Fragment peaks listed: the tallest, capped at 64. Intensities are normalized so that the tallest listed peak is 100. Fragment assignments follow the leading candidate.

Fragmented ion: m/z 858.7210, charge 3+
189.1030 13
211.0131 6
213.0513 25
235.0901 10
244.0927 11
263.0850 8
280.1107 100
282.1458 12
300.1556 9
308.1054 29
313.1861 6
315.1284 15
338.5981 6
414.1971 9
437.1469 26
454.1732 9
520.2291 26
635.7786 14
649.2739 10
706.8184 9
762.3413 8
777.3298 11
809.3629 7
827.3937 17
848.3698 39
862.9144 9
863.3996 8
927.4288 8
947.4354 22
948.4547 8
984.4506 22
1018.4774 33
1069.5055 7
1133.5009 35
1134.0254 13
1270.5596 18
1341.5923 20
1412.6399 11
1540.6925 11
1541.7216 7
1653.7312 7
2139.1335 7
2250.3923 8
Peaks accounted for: 520.2291 = y4, 649.2739 = y5, 777.3298 = y6, 848.3698 = y7, 947.4354 = y8, 1018.4774 = y9, 1133.5009 = y10, 1270.5596 = y11, 635.7786 = y11²⁺, 1341.5923 = y12, 1412.6399 = y13, 706.8184 = y13²⁺, 1540.6925 = y14, 827.3937 = y15²⁺, 862.9144 = y16²⁺, 927.4288 = y17²⁺, 984.4506 = y18²⁺, 1069.5055 = y19²⁺, 1134.0254 = y20²⁺, 308.1054 = b2, 437.1469 = b3, 762.3413 = y14-NH3²⁺, 280.1107 = a2, 244.0927 = internal-NE, 282.1458 = internal-EK[Acetyl]-H2O, 300.1556 = internal-EK[Acetyl], 313.1861 = internal-AIQ, 315.1284 = internal-NEA, 414.1971 = internal-EK[Acetyl]N
Best hit: C[Carbamidomethyl]FEK[Acetyl]NEAIQAAHDAVAQEGQC[Carbamidomethyl]R
Match confidence: very strong
Alternatives: none found
Chemical formula: C105H164N34O38S2
Calculated monoisotopic mass: 2573.1387 Da
Error: +1.0 ppm
Cleavages seen: 17 of 21
Source protein: Ubiquitin carboxyl-terminal hydrolase isozyme L1 (UCHL1, P09936)
Position in protein: 132-153
Order not shown by the fragments: C1-F2, G19-R22

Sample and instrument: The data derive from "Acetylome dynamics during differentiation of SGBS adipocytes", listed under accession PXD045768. organism=Homo sapiens. Urea lysis, reduction/alkylation, tryptic digestion, acetyl-lysine peptide immunoaffinity enrichment (PTMScan); label-free nanoLC C18 170 min gradient, Q Exactive HF positive-mode DDA top 10. Conditions of this sample: strain: SGBS; material: differentiating adipocytes (cells); treatment: adipogenic differentiation; extract: acetyl-lysine immunoaffinity enriched peptides. For digestion, trypsin was used. These spectra were measured on Q Exactive HF.